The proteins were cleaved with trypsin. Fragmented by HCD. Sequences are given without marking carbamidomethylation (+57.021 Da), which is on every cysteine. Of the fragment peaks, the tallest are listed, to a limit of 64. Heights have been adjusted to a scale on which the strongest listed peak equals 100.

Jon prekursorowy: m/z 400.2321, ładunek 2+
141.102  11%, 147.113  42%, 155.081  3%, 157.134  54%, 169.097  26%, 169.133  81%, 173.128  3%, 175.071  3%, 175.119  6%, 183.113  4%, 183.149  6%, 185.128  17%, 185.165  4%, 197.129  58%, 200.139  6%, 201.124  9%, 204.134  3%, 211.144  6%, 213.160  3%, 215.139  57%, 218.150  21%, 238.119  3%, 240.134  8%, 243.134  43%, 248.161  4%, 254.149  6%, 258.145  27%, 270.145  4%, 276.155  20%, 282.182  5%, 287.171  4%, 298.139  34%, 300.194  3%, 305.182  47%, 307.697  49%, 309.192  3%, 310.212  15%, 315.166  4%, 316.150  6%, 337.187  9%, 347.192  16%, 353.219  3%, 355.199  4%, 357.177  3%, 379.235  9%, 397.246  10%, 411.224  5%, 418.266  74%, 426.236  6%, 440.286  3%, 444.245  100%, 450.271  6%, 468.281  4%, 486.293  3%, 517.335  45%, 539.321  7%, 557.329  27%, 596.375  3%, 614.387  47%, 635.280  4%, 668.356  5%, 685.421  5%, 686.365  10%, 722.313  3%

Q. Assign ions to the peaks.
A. 147.113 [y1 +K] | 276.155 [y2 +E] | 347.192 [y3 +A] | 444.245 [y4 +P] | 557.329 [y5 +I] | 686.365 [y6 +E] | 243.134 [b2 +IE] | 258.145 [y2-H2O] | 426.236 [y4-H2O] | 539.321 [y5-H2O] | 668.356 [y6-H2O] | 215.139 [a2] | 282.182 [int. IPA] | 298.139 [int. PAE] | 411.224 [int. EIPA]

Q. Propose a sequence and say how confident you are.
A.
* IEIPAEK: 99%

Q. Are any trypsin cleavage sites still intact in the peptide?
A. No missed sites.

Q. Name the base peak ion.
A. Assignment for m/z 444.245: y4, i.e. the last 4 residues (PAEK), charge 1+.

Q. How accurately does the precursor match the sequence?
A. Theory gives m/z 400.2316; the error is then +1.2 ppm.

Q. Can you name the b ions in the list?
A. b2.